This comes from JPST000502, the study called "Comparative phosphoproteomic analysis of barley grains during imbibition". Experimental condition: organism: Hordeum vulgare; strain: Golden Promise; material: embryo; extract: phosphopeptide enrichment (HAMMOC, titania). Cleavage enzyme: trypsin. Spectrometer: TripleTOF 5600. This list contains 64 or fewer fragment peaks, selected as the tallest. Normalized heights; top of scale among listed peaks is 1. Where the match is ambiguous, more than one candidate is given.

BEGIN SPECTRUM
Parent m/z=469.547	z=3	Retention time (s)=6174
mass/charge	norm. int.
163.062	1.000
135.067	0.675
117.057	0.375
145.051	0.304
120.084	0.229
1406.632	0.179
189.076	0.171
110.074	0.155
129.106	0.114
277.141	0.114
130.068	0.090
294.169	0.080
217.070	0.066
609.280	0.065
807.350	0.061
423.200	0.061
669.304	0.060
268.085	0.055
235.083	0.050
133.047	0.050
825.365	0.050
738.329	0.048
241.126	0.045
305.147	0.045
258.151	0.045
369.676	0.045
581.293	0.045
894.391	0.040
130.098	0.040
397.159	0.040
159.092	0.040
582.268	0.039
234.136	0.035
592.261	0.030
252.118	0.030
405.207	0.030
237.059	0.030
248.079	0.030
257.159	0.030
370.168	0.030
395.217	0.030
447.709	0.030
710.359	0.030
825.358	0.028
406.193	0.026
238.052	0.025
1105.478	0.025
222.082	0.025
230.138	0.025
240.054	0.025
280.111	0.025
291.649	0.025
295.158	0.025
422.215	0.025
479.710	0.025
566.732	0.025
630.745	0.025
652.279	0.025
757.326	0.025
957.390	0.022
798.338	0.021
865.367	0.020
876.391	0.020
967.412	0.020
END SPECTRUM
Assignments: y4 582.27 | y5 669.30 | y6 798.34 | b2 294.17 | b4 609.28 | b4++ 305.15 | b5 738.33 | b5++ 369.68 | b6 825.37 | b8++ 566.73 | y2-H2O 257.16 | y5-NH3 652.28 | y7-NH3 967.41 | b2-NH3 277.14 | b3-H2O 405.21 | b4-NH3 592.26 | b6-H2O 807.35 | a3 395.22 | a4 581.29 | imm(W) 159.09
Proposed peptides:
#1 HREWESC(cam)FQK: 99%
PTMs: carbamidomethylation on C7
Elemental formula: C61H87N19O18S
Cleavages seen: 5 of 9
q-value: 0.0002
Precursor neutral mass: 1405.619 Da